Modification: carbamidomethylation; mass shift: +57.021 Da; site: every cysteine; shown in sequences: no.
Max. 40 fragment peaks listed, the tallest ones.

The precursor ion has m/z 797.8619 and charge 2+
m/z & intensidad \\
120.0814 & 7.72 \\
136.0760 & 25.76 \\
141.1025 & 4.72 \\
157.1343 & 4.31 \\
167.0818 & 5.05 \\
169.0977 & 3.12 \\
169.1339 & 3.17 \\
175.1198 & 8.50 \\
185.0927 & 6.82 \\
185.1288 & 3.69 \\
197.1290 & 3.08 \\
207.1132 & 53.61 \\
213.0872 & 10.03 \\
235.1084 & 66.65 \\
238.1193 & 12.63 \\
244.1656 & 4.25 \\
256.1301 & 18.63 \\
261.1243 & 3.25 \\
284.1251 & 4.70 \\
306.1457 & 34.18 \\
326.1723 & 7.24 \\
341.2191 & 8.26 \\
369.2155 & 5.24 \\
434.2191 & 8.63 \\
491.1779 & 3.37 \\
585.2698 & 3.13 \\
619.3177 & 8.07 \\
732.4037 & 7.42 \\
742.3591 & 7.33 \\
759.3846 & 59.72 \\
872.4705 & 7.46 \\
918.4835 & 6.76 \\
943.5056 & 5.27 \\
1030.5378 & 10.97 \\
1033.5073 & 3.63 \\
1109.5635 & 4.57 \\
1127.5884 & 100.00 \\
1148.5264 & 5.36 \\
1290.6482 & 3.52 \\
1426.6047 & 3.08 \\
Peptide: APDYDDWITATGGGR [99%]
Monoisotopic mass: 1593.7059 Da | Explained intensity: 17% | Protein match: Aspartate--ammonia ligase (asnA, A0AA87TEU9) | Neutral mass: 1593.709 Da | Order not shown by the fragments: A1-P2, Y4-D5, T9-G14
Fragment annotation: 136.0760 is Imm-Y | 141.1025 is a2 | 169.0977 is b2 | 175.1198 is y1 | 256.1301 is a3 | 284.1251 is b3 | 619.3177 is y7 | 732.4037 is y8 | 918.4835 is y9 | 1033.5073 is y10

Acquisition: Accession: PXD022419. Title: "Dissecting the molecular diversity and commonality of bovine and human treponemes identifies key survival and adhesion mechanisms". Conditions of this sample: material: cell pellet. Proteins were subjected to digestion with trypsin. Measured on Q Exactive.